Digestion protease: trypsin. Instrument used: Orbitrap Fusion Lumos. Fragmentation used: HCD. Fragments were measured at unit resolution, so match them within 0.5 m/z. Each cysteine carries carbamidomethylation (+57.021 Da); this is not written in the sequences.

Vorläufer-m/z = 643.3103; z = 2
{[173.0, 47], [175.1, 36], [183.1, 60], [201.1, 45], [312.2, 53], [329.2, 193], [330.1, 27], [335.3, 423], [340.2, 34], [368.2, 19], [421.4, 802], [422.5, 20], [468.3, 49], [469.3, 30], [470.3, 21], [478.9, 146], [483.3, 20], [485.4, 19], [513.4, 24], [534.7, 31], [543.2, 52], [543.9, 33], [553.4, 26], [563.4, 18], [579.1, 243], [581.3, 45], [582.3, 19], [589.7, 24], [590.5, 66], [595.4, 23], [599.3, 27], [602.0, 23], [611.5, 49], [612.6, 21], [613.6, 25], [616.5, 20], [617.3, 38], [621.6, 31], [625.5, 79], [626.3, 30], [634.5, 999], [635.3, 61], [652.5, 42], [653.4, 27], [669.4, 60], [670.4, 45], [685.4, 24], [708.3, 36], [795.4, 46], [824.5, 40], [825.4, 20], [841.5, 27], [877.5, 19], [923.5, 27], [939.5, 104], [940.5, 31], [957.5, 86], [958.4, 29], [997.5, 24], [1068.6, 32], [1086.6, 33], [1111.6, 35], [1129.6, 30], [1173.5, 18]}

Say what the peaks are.
175.1 y_1 +R, 329.2 y_3 +PG, 485.4 y_4 +R, 669.4 y_6 +AL, 335.3 y_6²⁺, 841.5 y_8 +GD, 421.4 y_8²⁺, 478.9 y_9²⁺ +D, 579.1 y_11²⁺ +AE, 201.1 b_2 +EA, 617.3 b_6, 957.5 b_9 +ALR, 1111.6 b_11 +PG, 468.3 y_4-NH3, 581.3 y_5-NH3, 652.5 y_6-NH3, 824.5 y_8-NH3, 1068.6 y_10-NH3, 183.1 b_2-H2O, 599.3 b_6-H2O, 173.0 a_2, 939.5 b_9-H2O or y_9-NH3, 634.5 p-H2O²⁺, 582.3 y_5-NH3 13C, 825.4 y_8-NH3 13C, 958.4 b_9 13C

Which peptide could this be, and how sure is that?
EAEDGDALRPGR
Estimated confidence: secure, 99%